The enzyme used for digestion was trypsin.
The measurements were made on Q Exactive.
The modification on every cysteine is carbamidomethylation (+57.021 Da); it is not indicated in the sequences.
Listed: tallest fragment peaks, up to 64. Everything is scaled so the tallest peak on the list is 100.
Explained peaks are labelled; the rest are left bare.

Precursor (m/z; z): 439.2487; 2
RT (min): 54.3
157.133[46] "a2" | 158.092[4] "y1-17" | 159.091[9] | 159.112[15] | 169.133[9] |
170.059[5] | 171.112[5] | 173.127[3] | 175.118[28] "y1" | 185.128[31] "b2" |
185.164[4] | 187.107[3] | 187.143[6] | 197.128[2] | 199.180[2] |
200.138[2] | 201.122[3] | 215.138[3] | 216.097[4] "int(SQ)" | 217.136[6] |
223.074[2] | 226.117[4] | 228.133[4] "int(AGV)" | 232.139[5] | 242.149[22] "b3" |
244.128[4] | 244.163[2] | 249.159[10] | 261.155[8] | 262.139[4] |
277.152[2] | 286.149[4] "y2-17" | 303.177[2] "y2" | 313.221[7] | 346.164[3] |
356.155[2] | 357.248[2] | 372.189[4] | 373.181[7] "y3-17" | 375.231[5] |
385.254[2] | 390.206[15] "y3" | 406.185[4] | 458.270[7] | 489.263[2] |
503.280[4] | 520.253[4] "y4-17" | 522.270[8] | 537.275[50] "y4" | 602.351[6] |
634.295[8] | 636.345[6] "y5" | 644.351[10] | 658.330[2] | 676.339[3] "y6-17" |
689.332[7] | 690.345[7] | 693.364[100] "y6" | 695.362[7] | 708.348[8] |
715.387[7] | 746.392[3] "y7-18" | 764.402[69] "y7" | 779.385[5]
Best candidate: IAGVFSQR
Confidence: very high, 99%
Competing matches: nothing close
Molecular formula: C39H64N12O11 | Monoisotopic mass: 876.4818 Da | Precursor mass error: +1.2 ppm | Share of listed intensity explained: 63% | Bond coverage: 7 of 7 | Precursor neutral mass: 876.483 Da | Stretches of unproven order: none